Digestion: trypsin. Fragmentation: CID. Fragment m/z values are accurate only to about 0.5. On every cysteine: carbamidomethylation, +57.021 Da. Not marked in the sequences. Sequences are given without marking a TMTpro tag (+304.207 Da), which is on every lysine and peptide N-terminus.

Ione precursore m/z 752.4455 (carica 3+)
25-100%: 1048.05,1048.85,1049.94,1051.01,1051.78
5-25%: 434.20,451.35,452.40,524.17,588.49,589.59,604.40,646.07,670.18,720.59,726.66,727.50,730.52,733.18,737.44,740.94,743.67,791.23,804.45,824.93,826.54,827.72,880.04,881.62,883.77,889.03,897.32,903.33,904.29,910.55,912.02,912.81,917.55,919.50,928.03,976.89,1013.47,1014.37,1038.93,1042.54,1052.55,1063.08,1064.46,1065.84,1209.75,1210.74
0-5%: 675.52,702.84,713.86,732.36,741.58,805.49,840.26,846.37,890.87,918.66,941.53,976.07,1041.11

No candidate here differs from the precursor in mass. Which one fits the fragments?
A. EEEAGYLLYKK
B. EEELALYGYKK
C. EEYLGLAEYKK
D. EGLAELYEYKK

Answer D: EGLAELYEYKK.

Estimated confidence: 0.99
Fragment matches: 434.20: b1, 451.35: y1, 452.40: y1 iso1, 524.17: y3 2+, 588.49: y4 2+, 604.40: b3, 675.52: b4, 726.66: y6 2+, 791.23: y7 2+, 804.45: b5, 805.49: b5 iso1, 826.54: y8 2+, 883.77: y2, 903.33: b10 2+, 912.02: y10 2+, 917.55: b6, 918.66: b6 iso1, 1209.75: b8, 1210.74: b8 iso1